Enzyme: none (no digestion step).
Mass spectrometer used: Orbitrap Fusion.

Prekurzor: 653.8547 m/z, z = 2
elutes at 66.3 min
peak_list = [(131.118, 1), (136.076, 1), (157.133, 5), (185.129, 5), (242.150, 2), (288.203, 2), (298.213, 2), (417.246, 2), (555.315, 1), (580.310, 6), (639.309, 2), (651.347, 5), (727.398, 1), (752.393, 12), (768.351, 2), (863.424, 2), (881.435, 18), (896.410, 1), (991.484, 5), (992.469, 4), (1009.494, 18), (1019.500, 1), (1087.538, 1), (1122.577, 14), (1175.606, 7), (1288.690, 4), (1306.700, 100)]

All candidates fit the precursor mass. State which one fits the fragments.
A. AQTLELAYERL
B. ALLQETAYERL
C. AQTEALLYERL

ALLQETAYERL, choice B.

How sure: firm
Peak labels:
288.203: y2
417.246: y3
580.310: y4
651.347: y5
752.393: y6
881.435: y7
1009.494: y8
1122.577: y9
185.129: b2
298.213: b3
555.315: b5
727.398: b7
1019.500: b9
1175.606: b10
863.424: y7-18
991.484: y8-18
992.469: y8-17
157.133: a2
1306.700: precursor
242.150: LQ internal
136.076: immonium Y